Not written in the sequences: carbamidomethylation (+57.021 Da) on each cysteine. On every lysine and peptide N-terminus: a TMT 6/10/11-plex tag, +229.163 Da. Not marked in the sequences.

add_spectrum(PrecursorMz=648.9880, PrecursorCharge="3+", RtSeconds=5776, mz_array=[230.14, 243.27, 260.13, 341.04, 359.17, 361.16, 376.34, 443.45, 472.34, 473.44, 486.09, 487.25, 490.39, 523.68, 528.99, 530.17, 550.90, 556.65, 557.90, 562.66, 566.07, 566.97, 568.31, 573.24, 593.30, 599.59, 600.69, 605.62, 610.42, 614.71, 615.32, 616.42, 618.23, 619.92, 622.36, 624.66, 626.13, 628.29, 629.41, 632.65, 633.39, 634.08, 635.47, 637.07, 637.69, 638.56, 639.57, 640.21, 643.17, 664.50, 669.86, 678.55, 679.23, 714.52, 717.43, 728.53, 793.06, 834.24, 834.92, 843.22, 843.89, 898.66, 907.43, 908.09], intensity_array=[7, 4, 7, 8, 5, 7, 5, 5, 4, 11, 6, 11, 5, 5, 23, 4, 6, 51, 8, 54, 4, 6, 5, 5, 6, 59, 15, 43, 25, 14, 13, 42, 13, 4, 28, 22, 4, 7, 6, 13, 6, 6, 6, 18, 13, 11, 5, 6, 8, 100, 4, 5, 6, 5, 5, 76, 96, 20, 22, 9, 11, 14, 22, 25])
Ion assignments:
260.13  y2
490.39  y4
618.23  y5
717.43  y6
557.90  b5 2+
614.71  b6 2+
664.50  b7 2+
728.53  b8 2+
843.89  b10 2+
907.43  b11 2+
472.34  y4-H2O
566.07  b6-H3PO4 2+
898.66  b11-H2O 2+
793.06  y11 2+ or b9 2+
616.42  prec-H3PO4 3+
Assignment: MNS[Phospho]KDNVQETQI
How sure: 99%
Also possible: -
PTMs: phosphorylation on S3; Chemical formula: C72[13C]8H136N19[15N]2O30PS; Calculated mass: 1943.9429 Da; Protein: Leucine-rich repeat-containing protein 4C (Lrrc4c, Q8C031); Stretches of unproven order: M1-D5, E9-T10

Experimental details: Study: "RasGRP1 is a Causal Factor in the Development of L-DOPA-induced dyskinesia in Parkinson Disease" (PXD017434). The sample comes from Mus musculus. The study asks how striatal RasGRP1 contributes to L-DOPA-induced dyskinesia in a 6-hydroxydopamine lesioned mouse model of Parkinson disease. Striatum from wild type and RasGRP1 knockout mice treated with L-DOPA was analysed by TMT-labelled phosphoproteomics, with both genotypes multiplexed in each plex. Experimental condition: material: striatum; treatment: L-DOPA; extract: phosphopeptide enrichment (Fe-NTA). The digesting enzyme was trypsin. Acquisition details: instrument Orbitrap Fusion, fragmentation CID. Fragments were measured at unit resolution, so match them within 0.5 m/z.